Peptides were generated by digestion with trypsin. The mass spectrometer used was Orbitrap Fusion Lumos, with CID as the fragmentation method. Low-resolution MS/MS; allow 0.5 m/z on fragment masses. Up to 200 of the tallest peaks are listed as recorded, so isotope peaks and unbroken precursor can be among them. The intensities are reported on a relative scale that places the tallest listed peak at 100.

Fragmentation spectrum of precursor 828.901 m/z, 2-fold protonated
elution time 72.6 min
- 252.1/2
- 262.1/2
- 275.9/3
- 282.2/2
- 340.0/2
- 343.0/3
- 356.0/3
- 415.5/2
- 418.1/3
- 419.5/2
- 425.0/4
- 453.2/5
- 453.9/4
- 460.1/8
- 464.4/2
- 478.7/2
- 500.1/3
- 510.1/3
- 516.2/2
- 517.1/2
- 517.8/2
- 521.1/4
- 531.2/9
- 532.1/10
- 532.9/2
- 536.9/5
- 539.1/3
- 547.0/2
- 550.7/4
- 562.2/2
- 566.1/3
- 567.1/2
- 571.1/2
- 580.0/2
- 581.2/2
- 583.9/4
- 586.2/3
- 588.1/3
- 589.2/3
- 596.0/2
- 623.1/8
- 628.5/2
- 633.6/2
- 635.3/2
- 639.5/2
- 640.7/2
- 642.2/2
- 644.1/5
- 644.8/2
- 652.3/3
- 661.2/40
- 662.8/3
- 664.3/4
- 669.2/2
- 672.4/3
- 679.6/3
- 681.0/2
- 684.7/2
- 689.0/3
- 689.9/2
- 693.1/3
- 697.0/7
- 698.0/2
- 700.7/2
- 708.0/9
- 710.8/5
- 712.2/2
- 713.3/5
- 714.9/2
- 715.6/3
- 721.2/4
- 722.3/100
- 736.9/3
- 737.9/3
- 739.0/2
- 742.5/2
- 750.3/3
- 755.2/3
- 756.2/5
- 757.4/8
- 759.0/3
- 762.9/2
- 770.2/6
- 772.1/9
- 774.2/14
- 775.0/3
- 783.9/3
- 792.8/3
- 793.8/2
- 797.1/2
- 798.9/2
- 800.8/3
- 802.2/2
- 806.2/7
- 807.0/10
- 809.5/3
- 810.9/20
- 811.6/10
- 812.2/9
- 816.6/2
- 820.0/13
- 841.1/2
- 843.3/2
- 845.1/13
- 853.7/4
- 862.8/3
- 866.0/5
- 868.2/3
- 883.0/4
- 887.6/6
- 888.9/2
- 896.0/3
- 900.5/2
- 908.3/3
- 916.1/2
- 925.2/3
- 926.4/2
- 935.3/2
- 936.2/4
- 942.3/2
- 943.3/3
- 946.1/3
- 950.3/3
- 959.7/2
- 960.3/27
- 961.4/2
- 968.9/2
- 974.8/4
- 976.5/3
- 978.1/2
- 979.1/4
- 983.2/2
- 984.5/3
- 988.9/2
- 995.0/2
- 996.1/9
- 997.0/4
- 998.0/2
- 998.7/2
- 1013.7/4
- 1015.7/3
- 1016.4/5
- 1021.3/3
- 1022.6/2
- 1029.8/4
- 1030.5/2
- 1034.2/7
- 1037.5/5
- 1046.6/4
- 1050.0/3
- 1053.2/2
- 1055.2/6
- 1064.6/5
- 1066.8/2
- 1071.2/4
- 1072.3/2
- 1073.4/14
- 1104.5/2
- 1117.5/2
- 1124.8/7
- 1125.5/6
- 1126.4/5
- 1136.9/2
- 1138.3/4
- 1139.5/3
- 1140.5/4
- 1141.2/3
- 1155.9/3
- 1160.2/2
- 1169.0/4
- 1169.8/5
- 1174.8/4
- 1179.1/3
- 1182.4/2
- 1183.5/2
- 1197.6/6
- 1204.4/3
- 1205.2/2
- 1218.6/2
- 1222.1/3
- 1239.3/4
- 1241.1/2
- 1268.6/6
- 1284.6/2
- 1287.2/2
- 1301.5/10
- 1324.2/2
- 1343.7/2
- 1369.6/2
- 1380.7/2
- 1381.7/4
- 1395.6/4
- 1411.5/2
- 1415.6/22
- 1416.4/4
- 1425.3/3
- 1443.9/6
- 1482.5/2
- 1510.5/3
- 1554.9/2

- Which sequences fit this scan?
  LQNC(+125.05)IDAIENGVSR - 0.99

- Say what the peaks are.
  356.0: b3
418.1: y4
532.1: y5
532.9: y5 isotope
566.1: b4-H2O
661.2: y6
669.2: a5
708.0: y12++
772.1: y13++
774.2: y7
812.2: b6
820.0: precursor-H2O++
845.1: y8
960.3: y9
961.4: y9 isotope
996.1: b8
997.0: b8 isotope
1073.4: y10
1239.3: b10
1301.5: y11
1395.6: b12
1415.6: y12
1482.5: b13

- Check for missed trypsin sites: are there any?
  The peptide contains none.

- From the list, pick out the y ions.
  y4, y5, y6, y7, y8, y9, y10, y11, y12 and y13.

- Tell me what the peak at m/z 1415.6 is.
  That's y12 at m/z 1415.6, in other words the last 12 residues (NCIDAIENGVSR), charge 1+.

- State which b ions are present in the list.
  b3, b6, b8, b10, b12 and b13.